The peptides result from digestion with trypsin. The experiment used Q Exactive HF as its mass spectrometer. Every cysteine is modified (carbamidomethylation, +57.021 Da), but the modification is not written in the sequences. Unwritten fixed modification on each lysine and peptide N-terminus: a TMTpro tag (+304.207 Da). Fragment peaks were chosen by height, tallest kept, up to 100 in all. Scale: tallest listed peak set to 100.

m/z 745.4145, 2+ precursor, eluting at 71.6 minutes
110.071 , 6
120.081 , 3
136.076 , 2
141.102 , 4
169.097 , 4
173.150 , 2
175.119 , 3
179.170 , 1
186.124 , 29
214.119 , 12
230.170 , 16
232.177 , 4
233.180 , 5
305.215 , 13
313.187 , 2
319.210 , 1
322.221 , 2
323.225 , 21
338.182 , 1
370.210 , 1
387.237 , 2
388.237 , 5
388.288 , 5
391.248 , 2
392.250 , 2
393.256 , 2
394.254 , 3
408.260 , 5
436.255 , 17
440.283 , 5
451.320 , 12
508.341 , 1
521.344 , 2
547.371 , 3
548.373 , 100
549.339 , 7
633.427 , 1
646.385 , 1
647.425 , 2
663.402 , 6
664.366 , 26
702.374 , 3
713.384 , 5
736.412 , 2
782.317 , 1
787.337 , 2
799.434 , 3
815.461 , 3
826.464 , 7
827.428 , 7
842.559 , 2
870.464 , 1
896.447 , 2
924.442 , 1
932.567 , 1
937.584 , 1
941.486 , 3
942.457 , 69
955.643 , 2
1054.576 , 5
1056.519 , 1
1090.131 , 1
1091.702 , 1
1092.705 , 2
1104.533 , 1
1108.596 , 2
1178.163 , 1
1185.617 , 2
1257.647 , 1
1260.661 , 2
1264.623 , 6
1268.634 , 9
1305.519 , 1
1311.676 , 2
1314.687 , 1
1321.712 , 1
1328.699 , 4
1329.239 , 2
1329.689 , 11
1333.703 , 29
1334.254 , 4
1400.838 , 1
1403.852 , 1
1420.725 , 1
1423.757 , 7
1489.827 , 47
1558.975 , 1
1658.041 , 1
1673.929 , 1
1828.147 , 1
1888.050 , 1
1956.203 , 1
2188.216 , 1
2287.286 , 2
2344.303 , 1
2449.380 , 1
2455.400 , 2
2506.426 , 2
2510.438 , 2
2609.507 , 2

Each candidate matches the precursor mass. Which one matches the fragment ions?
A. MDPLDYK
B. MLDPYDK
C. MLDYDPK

C

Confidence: very strong
Fragment ions: y1 = 451.320, y2 = 548.373, y3 = 663.402, y4 = 826.464, y5 = 941.486, y6 = 1054.576, b1 = 436.255, b2 = 549.339, b3 = 664.366, b4 = 827.428, b5 = 942.457, b5-H2O = 924.442, a1 = 408.260, a2 = 521.344, a4 = 799.434, precursor-H2O²⁺ = 736.412, precursor = 1489.827, immonium Y = 136.076, whole tag = 305.215